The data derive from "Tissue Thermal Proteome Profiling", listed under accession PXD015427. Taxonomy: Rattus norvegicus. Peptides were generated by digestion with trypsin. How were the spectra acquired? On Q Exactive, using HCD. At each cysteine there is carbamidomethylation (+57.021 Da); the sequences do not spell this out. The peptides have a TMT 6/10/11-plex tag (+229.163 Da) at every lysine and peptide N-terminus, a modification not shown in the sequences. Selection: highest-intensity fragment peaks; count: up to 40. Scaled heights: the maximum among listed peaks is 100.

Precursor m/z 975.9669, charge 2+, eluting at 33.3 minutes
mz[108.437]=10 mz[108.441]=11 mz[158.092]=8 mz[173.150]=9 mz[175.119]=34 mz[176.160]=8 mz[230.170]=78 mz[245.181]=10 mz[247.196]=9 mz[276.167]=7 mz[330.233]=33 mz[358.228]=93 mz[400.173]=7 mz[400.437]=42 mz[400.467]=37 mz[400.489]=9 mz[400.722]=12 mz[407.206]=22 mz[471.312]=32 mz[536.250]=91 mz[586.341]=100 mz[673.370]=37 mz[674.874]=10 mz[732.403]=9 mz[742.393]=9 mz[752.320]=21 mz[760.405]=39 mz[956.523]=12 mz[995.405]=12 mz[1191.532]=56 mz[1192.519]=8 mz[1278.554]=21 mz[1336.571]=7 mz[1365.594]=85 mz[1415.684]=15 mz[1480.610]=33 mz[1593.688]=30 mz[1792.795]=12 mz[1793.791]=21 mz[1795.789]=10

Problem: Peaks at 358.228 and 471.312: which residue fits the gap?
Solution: That is a gap of 113.084, so it matches leucine or isoleucine (L/I) (residue mass 113.084).

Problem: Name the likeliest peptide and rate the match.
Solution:
1. QIDSSPVGGETDEMTR [99%]

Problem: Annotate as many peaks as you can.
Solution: 158.092 is y(1)-NH3, 175.119 is y(1), 230.170 is whole tag, 276.167 is y(2), 330.233 is a(1), 358.228 is b(1), 407.206 is y(3), 471.312 is b(2), 536.250 is y(4), 586.341 is b(3), 673.370 is b(4), 732.403 is a(5), 742.393 is b(5)-H2O, 752.320 is y(6), 760.405 is b(5), 956.523 is b(7), 995.405 is y(9), 1191.532 is y(11), 1278.554 is y(12), 1365.594 is y(13), 1415.684 is b(12), 1480.610 is y(14), 1593.688 is y(15)

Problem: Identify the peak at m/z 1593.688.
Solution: The signal at m/z 1593.688 is annotated y(15): the last 15 residues (IDSSPVGGETDEMTR), charge 1+.

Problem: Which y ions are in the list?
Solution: y1, y2, y3, y4, y6, y9, y11, y12, y13, y14 and y15.

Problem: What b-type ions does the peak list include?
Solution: b1, b2, b3, b4, b5, b7 and b12.

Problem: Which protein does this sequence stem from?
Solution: Protein transport protein sec16 (Sec16a, A0A8I5ZTA3), residues 579 to 594.